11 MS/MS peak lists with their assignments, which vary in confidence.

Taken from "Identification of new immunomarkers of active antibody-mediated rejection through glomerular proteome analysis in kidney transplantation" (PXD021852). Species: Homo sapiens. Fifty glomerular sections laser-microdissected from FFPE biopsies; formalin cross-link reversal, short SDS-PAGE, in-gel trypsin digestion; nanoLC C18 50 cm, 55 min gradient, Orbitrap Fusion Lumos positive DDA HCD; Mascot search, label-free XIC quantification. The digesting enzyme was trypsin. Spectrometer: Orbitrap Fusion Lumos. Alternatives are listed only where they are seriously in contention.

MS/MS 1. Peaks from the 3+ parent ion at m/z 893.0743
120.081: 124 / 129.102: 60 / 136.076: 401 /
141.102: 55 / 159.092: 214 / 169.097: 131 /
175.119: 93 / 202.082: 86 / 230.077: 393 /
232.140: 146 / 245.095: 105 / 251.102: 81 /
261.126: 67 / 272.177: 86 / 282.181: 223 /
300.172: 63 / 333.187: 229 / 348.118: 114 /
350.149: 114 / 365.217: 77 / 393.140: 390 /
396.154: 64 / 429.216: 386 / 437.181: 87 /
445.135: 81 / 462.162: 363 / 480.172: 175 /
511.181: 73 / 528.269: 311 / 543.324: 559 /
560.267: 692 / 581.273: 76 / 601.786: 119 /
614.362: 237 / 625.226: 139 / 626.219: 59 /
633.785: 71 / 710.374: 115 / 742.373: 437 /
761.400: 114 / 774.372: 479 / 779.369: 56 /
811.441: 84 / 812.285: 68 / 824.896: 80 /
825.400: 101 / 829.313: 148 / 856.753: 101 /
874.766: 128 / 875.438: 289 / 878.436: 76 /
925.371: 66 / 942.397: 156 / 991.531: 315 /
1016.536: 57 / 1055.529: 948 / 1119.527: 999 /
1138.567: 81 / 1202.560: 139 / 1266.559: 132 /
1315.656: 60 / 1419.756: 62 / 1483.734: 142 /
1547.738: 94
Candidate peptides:
* NDYSYWLSTPALM(ox)PM(diox)NMAPITGR | about even, 45%
* NDYSYWLSTPALM(ox)PMNM(diox)APITGR | about even, 40%
Fragment ions, taking the likeliest candidate: 175.119 = y1 +R, 232.140 = y2 +G, 333.187 = y3 +T, 543.324 = y5 +PI, 614.362 = y6 +A, 1119.527 = y10, 560.267 = y10^2+, 1266.559 = y11 +M(ox), 633.785 = y11^2+, 1547.738 = y14 +PAL, 774.372 = y14^2+, 824.896 = y15^2+ +T, 230.077 = b2 +ND, 393.140 = b3 +Y, 480.172 = b4 +S, 829.313 = b6 +YW, 942.397 = b7 +L, 1202.560 = y11-CH4SO, 601.786 = y11-CH4SO^2+, 1315.656 = y12-CH4SO, 1483.734 = y14-CH4SO, 742.373 = y14-CH4SO^2+, 462.162 = b4-H2O, 625.226 = b5-H2O, 812.285 = b6-NH3, 925.371 = b7-NH3, 202.082 = a2, 141.102 = int(PA-CO), 169.097 = int(PA), 245.095 = int(M(ox)P), 251.102 = int(YS), 261.126 = int(LM(ox)), 272.177 = int(WL-CO), 282.181 = int(PAL), 300.172 = int(WL), 350.149 = int(YW), 429.216 = int(PALM(ox)), 437.181 = int(SYW), 136.076 = Imm-Y, 159.092 = Imm-W, 825.400 = y15^2+ isotope

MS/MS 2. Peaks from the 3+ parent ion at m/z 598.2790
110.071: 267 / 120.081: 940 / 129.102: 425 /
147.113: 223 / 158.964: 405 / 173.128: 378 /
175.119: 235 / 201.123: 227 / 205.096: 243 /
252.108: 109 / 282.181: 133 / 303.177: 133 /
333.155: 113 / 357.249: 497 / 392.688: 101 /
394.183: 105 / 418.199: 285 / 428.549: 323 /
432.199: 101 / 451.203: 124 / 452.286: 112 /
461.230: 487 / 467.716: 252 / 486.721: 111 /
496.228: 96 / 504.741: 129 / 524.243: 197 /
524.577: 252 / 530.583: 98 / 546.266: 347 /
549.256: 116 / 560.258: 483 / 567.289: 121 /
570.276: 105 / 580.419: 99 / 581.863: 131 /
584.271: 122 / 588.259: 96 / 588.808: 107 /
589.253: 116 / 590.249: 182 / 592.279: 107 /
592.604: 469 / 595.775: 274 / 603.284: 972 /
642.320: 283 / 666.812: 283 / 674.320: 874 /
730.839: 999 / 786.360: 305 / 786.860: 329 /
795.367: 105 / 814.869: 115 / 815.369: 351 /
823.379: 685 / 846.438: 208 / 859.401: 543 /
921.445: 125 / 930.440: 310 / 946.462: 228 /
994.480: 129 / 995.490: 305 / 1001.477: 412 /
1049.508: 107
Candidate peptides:
* FGQGAHH(cam)AAGQAGNEAGR | about even, 40%
* FGQGAH(cam)HAAGQAGNEAGR | less likely, 35%
* something unlisted | less likely, 25%
Fragment ions, taking the likeliest candidate: 175.119 = y1 +R, 303.177 = y3 +AG, 546.266 = y5 +NE, 603.284 = y6 +G, 674.320 = y7 +A, 859.401 = y9 +GQ, 930.440 = y10 +A, 1001.477 = y11 +A, 666.812 = y13^2+ +HH(cam), 730.839 = y15^2+ +GA, 823.379 = y17^2+ +GQ, 549.256 = y17^3+, 205.096 = b2 +FG, 333.155 = b3 +Q, 432.199 = b8^2+, 467.716 = b9^2+ +A, 496.228 = b10^2+ +G, 560.258 = b11^2+ +Q, 595.775 = b12^2+ +A, 392.688 = y8-H2O^2+, 786.360 = y16-NH3^2+, 814.869 = y17-NH3^2+, 592.279 = parent-H2O^3+, 592.604 = parent-NH3^3+, 394.183 = int(QGAH), 110.071 = Imm-H, 120.081 = Imm-F, 786.860 = y16-NH3^2+ isotope

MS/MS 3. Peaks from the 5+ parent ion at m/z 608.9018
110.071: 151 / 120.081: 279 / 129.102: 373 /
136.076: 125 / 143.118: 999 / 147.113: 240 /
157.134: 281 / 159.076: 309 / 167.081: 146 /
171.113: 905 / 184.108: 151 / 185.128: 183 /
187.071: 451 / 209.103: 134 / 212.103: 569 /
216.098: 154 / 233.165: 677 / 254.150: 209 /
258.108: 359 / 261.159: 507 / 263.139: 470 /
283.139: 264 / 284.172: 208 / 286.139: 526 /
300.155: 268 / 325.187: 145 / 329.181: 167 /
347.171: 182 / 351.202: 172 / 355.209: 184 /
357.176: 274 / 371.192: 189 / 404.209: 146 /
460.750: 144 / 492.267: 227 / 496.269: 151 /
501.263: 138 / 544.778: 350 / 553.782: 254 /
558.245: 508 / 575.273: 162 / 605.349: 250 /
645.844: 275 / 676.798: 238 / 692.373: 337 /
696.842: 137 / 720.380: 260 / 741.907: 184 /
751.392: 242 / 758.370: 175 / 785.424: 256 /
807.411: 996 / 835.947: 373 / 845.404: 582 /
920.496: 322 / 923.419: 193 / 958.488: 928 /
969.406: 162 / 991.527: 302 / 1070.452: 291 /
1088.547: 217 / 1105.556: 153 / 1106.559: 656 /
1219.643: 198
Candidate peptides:
* VADALTNAVAHVDDM(ox)PNALS(fo)ALSDLHAHK | highly likely, 85%
* something unlisted | less likely, 15%
Intensity explained: 63%
Fragment ions: 147.113 = y1 +K, 284.172 = y2 +H, 355.209 = y3 +A, 492.267 = y4 +H, 605.349 = y5 +L, 720.380 = y6 +D, 807.411 = y7 +S, 404.209 = y7^2+, 920.496 = y8 +L, 460.750 = y8^2+, 991.527 = y9 +A, 496.269 = y9^2+, 1106.559 = y10 +S(fo), 553.782 = y10^2+, 1219.643 = y11 +L, 645.844 = y12^2+ +A, 751.392 = y14^2+ +PN, 501.263 = y14^3+, 171.113 = b2 +VA, 286.139 = b3 +D, 357.176 = b4 +A, 696.842 = b14^2+, 129.102 = y1-H2O, 1088.547 = y10-H2O, 544.778 = y10-H2O^2+, 143.118 = a2, 329.181 = a4, 157.134 = int(AL-CO), 159.076 = int(AD-CO), 184.108 = int(PN-CO), 185.128 = int(AL), 187.071 = int(AD), 209.103 = int(AH), 212.103 = int(PN), 216.098 = int(TN), 258.108 = int(ADA), 283.139 = int(PNA), 300.155 = int(DAL), 371.192 = int(ADAL), 110.071 = Imm-H

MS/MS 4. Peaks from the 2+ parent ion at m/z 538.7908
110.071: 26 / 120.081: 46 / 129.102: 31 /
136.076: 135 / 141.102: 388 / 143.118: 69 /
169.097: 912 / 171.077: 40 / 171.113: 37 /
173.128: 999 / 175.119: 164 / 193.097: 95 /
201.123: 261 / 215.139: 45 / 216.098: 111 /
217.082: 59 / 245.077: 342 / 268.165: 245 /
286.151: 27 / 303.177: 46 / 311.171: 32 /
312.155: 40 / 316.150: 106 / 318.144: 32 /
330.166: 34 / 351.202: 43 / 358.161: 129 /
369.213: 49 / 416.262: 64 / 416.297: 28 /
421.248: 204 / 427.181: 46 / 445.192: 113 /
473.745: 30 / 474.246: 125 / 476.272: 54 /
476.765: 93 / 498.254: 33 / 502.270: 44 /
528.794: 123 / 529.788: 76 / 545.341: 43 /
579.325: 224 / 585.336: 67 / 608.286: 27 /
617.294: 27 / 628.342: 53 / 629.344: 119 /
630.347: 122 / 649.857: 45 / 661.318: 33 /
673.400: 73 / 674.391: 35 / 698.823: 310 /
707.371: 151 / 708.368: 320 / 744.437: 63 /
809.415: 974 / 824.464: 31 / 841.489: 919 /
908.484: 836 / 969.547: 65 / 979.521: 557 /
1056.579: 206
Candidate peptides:
* PAVTEYIQR | almost certain, 99%
Intensity explained: 60%
Fragment ions: 175.119 = y1 +R, 303.177 = y2 +Q, 416.262 = y3 +I, 579.325 = y4 +Y, 708.368 = y5 +E, 809.415 = y6 +T, 908.484 = y7 +V, 979.521 = y8 +A, 169.097 = b2 +PA, 268.165 = b3 +V, 369.213 = b4 +T, 498.254 = b5 +E, 661.318 = b6 +Y, 286.151 = y2-NH3, 351.202 = b4-H2O, 141.102 = a2, 529.788 = parent-H2O^2+, 143.118 = int(AV-CO), 171.113 = int(AV), 173.128 = int(VT-CO), 201.123 = int(VT), 312.155 = int(VTE-H2O), 330.166 = int(VTE), 136.076 = Imm-Y

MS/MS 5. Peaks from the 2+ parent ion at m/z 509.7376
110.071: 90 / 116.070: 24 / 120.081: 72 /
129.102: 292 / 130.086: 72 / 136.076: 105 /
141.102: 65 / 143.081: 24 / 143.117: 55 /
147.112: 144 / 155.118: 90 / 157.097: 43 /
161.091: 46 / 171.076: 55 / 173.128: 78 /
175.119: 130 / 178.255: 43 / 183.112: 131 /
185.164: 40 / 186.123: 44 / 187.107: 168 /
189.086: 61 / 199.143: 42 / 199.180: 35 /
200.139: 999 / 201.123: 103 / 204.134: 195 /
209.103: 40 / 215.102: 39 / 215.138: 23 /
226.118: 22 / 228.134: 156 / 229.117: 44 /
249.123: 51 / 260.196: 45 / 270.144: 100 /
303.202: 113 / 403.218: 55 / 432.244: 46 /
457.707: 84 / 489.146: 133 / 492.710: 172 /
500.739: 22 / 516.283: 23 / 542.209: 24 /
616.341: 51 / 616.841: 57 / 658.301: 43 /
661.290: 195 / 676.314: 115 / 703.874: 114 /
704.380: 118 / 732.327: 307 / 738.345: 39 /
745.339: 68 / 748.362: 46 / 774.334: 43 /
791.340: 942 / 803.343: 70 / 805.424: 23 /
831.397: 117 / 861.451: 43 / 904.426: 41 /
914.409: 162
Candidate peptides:
* NIDS(fo)EEVGK | highly likely, 90%
Intensity explained: 53%
Fragment ions: 147.112 = y1 +K, 204.134 = y2 +G, 303.202 = y3 +V, 432.244 = y4 +E, 676.314 = y6 +S(fo)E, 791.340 = y7 +D, 904.426 = y8 +I, 228.134 = b2 +NI, 129.102 = y1-H2O, 130.086 = y1-NH3, 186.123 = y2-H2O, 187.107 = y2-NH3, 658.301 = y6-H2O, 200.139 = a2, 157.097 = int(VG), 201.123 = int(ID-CO), 229.117 = int(ID), 489.146 = int(DS(fo)EE)

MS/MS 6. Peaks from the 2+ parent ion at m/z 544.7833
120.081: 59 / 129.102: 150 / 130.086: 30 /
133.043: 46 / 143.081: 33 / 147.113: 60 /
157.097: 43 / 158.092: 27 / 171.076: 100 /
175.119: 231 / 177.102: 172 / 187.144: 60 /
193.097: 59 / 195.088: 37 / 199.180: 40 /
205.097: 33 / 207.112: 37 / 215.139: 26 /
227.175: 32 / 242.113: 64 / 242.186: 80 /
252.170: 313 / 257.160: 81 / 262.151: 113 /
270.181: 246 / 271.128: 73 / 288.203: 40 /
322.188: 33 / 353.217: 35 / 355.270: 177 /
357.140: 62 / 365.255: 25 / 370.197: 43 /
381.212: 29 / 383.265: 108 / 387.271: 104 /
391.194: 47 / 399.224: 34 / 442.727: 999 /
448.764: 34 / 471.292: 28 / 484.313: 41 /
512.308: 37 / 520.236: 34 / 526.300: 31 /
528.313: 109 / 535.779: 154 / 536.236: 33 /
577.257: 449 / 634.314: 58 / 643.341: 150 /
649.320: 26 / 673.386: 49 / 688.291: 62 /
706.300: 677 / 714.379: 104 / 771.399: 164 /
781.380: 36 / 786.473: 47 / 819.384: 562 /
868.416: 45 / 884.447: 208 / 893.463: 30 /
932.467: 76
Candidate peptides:
* K(fo)LLEGEESR | about even, 60%
* (fo)-KLLEGEESR | less likely, 30%
Fragment ions, taking the likeliest candidate: 175.119 = y1 +R, 262.151 = y2 +S, 391.194 = y3 +E, 520.236 = y4 +E, 577.257 = y5 +G, 706.300 = y6 +E, 819.384 = y7 +L, 932.467 = y8 +L, 270.181 = b2 +K(fo)L, 383.265 = b3 +L, 512.308 = b4 +E, 158.092 = y1-NH3, 688.291 = y6-H2O, 252.170 = b2-H2O, 365.255 = b3-H2O, 129.102 = a1, 242.186 = a2, 355.270 = a3, 484.313 = a4, 535.779 = parent-H2O^2+, 199.180 = int(LL-CO), 227.175 = int(LL)

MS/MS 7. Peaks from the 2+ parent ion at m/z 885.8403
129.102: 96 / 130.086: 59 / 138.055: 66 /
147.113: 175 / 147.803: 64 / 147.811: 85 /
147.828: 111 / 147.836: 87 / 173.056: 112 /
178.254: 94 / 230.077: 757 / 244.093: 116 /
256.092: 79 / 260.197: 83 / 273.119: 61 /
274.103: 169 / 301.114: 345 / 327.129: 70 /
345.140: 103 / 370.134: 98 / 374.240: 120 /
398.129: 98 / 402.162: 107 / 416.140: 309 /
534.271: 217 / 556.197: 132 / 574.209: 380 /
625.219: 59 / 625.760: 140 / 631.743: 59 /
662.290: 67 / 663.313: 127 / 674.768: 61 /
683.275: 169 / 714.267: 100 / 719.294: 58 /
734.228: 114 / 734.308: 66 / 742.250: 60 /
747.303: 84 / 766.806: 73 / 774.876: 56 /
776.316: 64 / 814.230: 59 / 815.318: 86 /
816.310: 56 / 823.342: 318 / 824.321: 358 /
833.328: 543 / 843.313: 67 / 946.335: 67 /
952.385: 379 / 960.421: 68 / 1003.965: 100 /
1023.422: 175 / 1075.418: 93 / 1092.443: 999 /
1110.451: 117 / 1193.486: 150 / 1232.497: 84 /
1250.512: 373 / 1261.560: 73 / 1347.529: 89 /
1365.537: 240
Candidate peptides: no peptide assigned

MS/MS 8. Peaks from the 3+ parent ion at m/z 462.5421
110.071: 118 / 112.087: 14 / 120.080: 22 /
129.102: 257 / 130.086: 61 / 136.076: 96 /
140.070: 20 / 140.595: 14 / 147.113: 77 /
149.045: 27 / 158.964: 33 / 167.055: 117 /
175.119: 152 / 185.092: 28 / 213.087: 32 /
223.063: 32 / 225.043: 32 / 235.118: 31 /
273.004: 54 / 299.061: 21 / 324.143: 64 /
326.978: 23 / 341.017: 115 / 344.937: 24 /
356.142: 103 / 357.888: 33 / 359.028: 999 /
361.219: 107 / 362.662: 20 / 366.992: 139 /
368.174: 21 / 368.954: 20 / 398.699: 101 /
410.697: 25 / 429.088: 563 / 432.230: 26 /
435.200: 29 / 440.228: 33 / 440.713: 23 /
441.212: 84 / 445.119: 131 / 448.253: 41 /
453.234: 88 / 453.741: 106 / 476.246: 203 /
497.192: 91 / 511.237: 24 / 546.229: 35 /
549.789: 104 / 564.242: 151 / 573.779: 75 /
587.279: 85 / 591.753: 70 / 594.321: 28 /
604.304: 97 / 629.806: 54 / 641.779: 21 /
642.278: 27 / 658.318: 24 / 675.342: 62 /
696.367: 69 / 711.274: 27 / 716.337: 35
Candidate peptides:
* HPEAEM(ox)AQN(deam)SVR | almost certain, 99%
Intensity explained: 24%
Fragment ions: 175.119 = y1 +R, 361.219 = y3 +SV, 476.246 = y4 +N(deam), 604.304 = y5 +Q, 675.342 = y6 +A, 235.118 = b2 +HP, 435.200 = b4 +EA, 564.242 = b5 +E, 711.274 = b6 +M(ox), 356.142 = b6^2+, 587.279 = y5-NH3, 658.318 = y6-NH3, 546.229 = b5-H2O, 441.212 = parent-CH4SO^3+, 110.071 = Imm-H, 112.087 = Imm-R-NH3

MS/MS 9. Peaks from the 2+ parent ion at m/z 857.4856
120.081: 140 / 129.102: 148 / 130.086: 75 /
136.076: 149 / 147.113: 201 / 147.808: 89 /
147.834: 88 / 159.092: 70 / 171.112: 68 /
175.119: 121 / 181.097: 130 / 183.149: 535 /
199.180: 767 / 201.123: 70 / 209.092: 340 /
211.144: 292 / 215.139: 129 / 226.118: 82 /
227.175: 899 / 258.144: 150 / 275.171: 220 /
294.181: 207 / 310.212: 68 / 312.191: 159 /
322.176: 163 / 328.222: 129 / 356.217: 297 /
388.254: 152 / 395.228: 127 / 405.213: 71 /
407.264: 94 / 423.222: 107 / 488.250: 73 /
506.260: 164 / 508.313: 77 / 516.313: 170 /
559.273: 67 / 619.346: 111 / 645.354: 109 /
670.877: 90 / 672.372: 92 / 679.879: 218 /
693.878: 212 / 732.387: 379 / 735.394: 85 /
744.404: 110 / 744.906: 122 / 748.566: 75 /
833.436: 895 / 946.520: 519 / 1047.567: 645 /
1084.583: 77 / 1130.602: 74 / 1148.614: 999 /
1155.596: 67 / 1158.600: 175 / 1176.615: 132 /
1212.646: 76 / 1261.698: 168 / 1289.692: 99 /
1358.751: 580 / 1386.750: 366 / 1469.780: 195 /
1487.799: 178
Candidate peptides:
* LLTPIT(fo)TLTSEQIQK | more likely than not, 70%
* LLT(fo)PITTLTSEQIQK | less likely, 5%
* something unlisted | less likely, 25%
Fragment ions, taking the likeliest candidate: 147.113 = y1 +K, 275.171 = y2 +Q, 388.254 = y3 +I, 516.313 = y4 +Q, 645.354 = y5 +E, 732.387 = y6 +S, 833.436 = y7 +T, 946.520 = y8 +L, 1047.567 = y9 +T, 1176.615 = y10 +T(fo), 1289.692 = y11 +I, 1386.750 = y12 +P, 693.878 = y12^2+, 1487.799 = y13 +T, 744.404 = y13^2+, 227.175 = b2 +LL, 328.222 = b3 +T, 129.102 = y1-H2O, 130.086 = y1-NH3, 258.144 = y2-NH3, 1158.600 = y10-H2O, 1469.780 = y13-H2O, 735.394 = y13-H2O^2+, 310.212 = b3-H2O, 407.264 = b4-H2O, 199.180 = a2, 183.149 = int(PI-CO), 211.144 = int(PI), 215.139 = int(LT), 294.181 = int(LTP-H2O), 312.191 = int(LTP), 744.906 = y13^2+ isotope

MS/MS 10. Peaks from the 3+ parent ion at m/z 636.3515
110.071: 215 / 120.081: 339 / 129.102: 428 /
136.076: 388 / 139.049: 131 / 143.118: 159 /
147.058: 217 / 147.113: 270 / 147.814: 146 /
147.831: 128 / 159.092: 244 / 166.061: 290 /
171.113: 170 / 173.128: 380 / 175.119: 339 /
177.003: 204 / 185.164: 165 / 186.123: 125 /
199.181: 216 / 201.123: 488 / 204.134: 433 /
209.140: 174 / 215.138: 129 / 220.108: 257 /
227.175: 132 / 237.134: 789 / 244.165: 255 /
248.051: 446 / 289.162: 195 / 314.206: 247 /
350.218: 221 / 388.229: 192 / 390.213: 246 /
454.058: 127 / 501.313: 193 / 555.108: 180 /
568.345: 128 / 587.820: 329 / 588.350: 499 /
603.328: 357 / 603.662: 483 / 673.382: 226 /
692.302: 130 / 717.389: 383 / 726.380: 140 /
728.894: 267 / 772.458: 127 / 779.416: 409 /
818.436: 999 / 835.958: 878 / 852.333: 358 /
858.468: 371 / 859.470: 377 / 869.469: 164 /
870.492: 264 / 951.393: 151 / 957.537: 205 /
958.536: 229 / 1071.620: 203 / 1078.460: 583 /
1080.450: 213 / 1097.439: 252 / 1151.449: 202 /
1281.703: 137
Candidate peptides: none found

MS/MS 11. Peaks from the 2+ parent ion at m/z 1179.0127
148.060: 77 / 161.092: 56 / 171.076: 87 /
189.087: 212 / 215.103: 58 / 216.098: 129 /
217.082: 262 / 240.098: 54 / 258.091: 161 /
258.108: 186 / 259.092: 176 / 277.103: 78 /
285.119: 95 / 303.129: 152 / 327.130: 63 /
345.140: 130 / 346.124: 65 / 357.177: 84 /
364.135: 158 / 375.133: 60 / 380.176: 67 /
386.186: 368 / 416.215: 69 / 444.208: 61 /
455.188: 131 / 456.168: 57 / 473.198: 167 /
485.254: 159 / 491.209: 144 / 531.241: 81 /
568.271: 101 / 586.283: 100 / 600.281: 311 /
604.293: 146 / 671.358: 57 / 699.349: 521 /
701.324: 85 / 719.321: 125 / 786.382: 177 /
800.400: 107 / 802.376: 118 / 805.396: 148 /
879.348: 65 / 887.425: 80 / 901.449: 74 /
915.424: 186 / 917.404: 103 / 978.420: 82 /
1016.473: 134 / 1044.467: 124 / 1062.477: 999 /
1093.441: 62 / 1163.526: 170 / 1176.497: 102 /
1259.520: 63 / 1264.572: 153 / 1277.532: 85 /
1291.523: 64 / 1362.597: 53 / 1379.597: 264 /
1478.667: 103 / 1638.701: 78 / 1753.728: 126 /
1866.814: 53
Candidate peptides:
* STSSQLDC(cam)VDTTPC(cam)KVDVSEE | almost certain, 99%
Intensity explained: 78%
Fragment ions: 148.060 = y1 +E, 277.103 = y2 +E, 364.135 = y3 +S, 805.396 = y7, 1062.477 = y9 +PC(cam), 1163.526 = y10 +T, 1264.572 = y11 +T, 1379.597 = y12 +D, 1478.667 = y13 +V, 1638.701 = y14 +C(cam), 1753.728 = y15 +D, 1866.814 = y16 +L, 189.087 = b2 +ST, 491.209 = b5 +SSQ, 604.293 = b6 +L, 719.321 = b7 +D, 879.348 = b8 +C(cam), 978.420 = b9 +V, 1093.441 = b10 +D, 259.092 = y2-H2O, 346.124 = y3-H2O, 1044.467 = y9-H2O, 171.076 = b2-H2O, 258.108 = b3-H2O, 345.140 = b4-H2O, 473.198 = b5-H2O, 586.283 = b6-H2O, 1277.532 = b12-H2O, 161.092 = a2, 215.103 = int(VD), 216.098 = int(SQ), 217.082 = int(DT), 258.091 = int(PC(cam)), 285.119 = int(SSQ-H2O), 303.129 = int(SSQ), 357.177 = int(QLD), 375.133 = int(DC(cam)V), 386.186 = int(PC(cam)K), 416.215 = int(SSQL), 444.208 = int(SQLD), 485.254 = int(PC(cam)KV), 600.281 = int(PC(cam)KVD), 699.349 = int(PC(cam)KVDV)